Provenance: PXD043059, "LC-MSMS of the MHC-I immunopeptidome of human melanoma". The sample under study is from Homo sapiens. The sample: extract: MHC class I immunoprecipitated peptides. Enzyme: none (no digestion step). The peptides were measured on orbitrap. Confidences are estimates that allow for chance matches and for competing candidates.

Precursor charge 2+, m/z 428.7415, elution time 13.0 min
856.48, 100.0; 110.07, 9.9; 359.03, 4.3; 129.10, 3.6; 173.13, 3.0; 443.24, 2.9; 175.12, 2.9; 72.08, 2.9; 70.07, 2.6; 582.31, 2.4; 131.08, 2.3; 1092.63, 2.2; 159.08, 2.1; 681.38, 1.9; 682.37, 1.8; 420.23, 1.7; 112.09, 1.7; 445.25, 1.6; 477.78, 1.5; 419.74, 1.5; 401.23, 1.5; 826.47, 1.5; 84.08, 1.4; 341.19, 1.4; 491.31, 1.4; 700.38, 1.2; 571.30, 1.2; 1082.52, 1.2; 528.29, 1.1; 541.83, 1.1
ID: SAVRGGPGR - almost certain
Chemical formula: C34H61N15O11 | Theoretical neutral mass: 855.4675 Da | Precursor mass error: +1.1 ppm | Share of listed intensity explained: 78% | Cleavages seen: 4 of 8 | Source protein: Conserved oligomeric Golgi complex subunit 5 (COG5, Q9UP83) | Residues: 306-314 | Organism: Homo sapiens | Order taken from the database: S1-A2, V3-R4, P7-G8
Marked peaks: 70.07 -> Imm-P, 72.08 -> Imm-V, 112.09 -> Imm-R-NH3, 131.08 -> a2, 159.08 -> b2, 175.12 -> y1, 341.19 -> y7-NH3++, 419.74 -> p-H2O++, 420.23 -> p-NH3++, 443.24 -> y5, 528.29 -> b6, 582.31 -> y6-NH3, 681.38 -> y7-NH3, 682.37 -> b8, 856.48 -> p